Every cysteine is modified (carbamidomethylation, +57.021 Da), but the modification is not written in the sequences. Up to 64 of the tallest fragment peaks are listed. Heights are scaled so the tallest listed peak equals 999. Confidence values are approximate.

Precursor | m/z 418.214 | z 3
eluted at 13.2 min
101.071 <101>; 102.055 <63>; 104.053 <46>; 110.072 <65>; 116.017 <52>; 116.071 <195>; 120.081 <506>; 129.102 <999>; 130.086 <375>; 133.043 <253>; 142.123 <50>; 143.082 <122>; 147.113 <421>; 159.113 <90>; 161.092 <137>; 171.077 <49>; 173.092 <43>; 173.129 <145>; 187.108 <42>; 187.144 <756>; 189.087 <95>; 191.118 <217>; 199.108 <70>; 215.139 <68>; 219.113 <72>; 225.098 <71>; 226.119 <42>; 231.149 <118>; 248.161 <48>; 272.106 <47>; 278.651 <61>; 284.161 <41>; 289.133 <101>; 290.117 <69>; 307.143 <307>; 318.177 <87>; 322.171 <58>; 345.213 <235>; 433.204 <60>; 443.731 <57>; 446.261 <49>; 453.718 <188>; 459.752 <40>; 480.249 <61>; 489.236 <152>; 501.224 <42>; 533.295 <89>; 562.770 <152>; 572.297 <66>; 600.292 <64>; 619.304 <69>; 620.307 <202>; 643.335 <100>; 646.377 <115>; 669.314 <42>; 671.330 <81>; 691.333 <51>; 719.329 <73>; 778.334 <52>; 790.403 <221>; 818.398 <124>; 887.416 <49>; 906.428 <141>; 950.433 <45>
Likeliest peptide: KFAPRCSVCK [near certain]
Modified residues: only the fixed ones | Theoretical neutral mass: 1251.6216 Da | Cleavages seen: 5 of 9 | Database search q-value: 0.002 | Protein's organism: Mus musculus | Observed mass: 1251.620 Da
Fragment annotation:
immonium F: 120.081
y1-H2O: 129.102
y1-NH3: 130.086
immonium C(cam): 133.043
y1: 147.113
y2-H2O: 289.133
y2-NH3: 290.117
y2: 307.143
y7++: 453.718
y8++: 489.236
int PRCS: 501.224
y9++: 562.770
int PRCSV: 600.292
y7: 906.428
Probably mixed in: STLSTPTK (2+), giving b2 189.087, y2 248.161, y3 345.213, y4 446.261, y5 533.295, y6 646.377

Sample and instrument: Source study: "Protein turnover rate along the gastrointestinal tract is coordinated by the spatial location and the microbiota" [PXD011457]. The sample originates from Mus musculus. Sample conditions: fraction: SAX fraction pH 11. Proteins were subjected to digestion with trypsin. The data were collected using HCD fragmentation.